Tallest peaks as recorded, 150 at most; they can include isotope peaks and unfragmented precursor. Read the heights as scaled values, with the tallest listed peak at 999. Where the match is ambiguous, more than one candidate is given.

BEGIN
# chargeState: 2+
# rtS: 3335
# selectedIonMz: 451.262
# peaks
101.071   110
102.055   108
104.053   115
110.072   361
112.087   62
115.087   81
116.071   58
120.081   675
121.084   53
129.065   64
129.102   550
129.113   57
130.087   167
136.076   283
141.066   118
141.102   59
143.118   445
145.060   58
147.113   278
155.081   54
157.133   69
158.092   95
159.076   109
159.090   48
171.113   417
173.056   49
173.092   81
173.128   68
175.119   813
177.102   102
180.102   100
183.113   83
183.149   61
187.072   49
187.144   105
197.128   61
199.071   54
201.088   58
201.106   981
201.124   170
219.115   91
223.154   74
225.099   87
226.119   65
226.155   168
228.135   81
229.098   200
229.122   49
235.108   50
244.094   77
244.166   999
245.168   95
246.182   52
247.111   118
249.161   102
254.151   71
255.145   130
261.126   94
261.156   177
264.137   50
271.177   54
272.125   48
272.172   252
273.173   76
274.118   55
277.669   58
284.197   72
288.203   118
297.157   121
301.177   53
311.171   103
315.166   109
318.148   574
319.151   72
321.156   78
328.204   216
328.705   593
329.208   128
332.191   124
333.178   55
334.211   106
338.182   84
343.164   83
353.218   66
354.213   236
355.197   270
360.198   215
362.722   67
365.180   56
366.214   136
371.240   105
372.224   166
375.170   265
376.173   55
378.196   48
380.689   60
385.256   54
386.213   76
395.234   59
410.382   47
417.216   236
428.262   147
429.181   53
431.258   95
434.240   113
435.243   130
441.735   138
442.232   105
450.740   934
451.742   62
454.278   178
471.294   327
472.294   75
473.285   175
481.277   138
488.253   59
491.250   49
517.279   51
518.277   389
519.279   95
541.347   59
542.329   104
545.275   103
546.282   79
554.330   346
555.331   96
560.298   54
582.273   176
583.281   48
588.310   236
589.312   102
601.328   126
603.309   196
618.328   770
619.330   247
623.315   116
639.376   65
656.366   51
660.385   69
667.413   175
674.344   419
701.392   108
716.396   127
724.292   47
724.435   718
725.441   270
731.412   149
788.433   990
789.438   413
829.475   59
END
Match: IGLM(+15.99)VQPK (almost certain)
Formula: C40H72N10O11S
Calculated mass: 900.5103 Da
Share of listed intensity explained: 41%
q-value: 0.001
Measured neutral mass: 900.509 Da
Order taken from the database: none
Peak identities:
147.113 → y1
244.166 → y2
372.224 → y3
471.294 → y4
618.328 → y5
731.412 → y6
366.214 → y6++
788.433 → y7
171.113 → b2
284.197 → b3
129.102 → y1-H2O
130.087 → y1-NH3
226.155 → y2-H2O
354.213 → y3-H2O
355.197 → y3-NH3
554.330 → y5-CH4SO
667.413 → y6-CH4SO
334.211 → y6-CH4SO++
724.435 → y7-CH4SO
143.118 → a2
318.148 → GLM(+15.99) internal
360.198 → LM(+15.99)V internal
375.170 → M(+15.99)VQ internal
417.216 → GLM(+15.99)V internal
488.253 → LM(+15.99)VQ internal
101.071 → imm(Q)
104.053 → imm(M)
245.168 → y2 M+1
319.151 → GLM(+15.99) internal M+1
376.173 → M(+15.99)VQ internal M+1
472.294 → y4 M+1
555.331 → y5-CH4SO M+1
619.330 → y5 M+1
725.441 → y7-CH4SO M+1
789.438 → y7 M+1

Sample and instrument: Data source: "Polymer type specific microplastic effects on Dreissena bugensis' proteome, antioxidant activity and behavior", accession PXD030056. Sample organism: Dreissena rostriformis bugensis. Recorded for this sample: material: digestive gland. The proteins had been digested by trypsin. The mass spectrometer was Q Exactive HF-X.